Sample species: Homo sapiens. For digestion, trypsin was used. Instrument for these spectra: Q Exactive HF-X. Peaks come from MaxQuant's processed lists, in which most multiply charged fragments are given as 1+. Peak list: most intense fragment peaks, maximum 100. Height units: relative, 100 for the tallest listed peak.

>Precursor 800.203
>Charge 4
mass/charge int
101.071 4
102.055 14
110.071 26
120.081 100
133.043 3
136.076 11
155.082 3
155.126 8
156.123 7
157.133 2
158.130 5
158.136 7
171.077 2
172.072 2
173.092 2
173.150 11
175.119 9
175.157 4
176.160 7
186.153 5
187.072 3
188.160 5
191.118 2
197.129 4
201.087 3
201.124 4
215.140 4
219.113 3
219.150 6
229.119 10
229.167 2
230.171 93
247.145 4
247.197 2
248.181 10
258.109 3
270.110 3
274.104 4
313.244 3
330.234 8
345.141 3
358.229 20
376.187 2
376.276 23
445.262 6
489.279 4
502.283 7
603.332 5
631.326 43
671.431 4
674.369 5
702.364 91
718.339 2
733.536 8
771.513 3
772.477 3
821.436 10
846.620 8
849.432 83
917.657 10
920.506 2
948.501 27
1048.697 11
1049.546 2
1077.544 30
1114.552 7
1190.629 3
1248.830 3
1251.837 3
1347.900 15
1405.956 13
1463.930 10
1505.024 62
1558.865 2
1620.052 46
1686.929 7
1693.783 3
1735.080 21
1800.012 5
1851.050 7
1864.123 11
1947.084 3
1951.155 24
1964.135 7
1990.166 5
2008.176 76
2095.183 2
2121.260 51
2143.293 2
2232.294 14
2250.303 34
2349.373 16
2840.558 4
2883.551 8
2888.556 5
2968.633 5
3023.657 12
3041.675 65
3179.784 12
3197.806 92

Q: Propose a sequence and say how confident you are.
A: [TMT6plex]-QSGEAFVELGSEDDVK[TMT6plex]MALK[TMT6plex]K[TMT6plex]
Assignment confidence: near certain

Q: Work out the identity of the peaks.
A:
m/z 376.276: y_1
m/z 733.536: y_2
m/z 846.620: y_3
m/z 917.657: y_4
m/z 1048.697: y_5
m/z 1405.956: y_6
m/z 1505.024: y_7
m/z 1620.052: y_8
m/z 1735.080: y_9
m/z 1864.123: y_10
m/z 1951.155: y_11
m/z 2008.176: y_12
m/z 2121.260: y_13
m/z 2250.303: y_14
m/z 2349.373: y_15
m/z 2840.558: y_20
m/z 358.229: b_1
m/z 445.262: b_2
m/z 502.283: b_3
m/z 631.326: b_4
m/z 702.364: b_5
m/z 849.432: b_6
m/z 948.501: b_7
m/z 1077.544: b_8
m/z 1190.629: b_9
m/z 1693.783: b_14
m/z 1990.166: y_12-H2O
m/z 2232.294: y_14-H2O
m/z 330.234: a_1
m/z 603.332: a_4
m/z 674.369: a_5
m/z 821.436: a_6
m/z 920.506: a_7
m/z 1049.546: a_8
m/z 3197.806: prec
m/z 173.092: internal EA-CO
m/z 187.072: internal GE
m/z 191.118: internal AF-CO
m/z 201.087: internal EA
m/z 201.124: internal VE-CO
m/z 219.113: internal AF
m/z 219.150: internal FV-CO
m/z 229.119: internal VE
m/z 247.145: internal FV
m/z 258.109: internal GEA
m/z 274.104: internal SGE
m/z 345.141: internal SGEA
m/z 376.187: internal FVE
m/z 101.071: immonium Q
m/z 102.055: immonium E
m/z 120.081: immonium F
m/z 230.171: tag ion

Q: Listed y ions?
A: y1, y2, y3, y4, y5, y6, y7, y8, y9, y10, y11, y12, y13, y14, y15 and y20.

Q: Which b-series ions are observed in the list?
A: b1, b2, b3, b4, b5, b6, b7, b8, b9 and b14.

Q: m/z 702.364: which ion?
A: It is b_5 at m/z 702.364: the first 5 residues (QSGEA), charge 1+.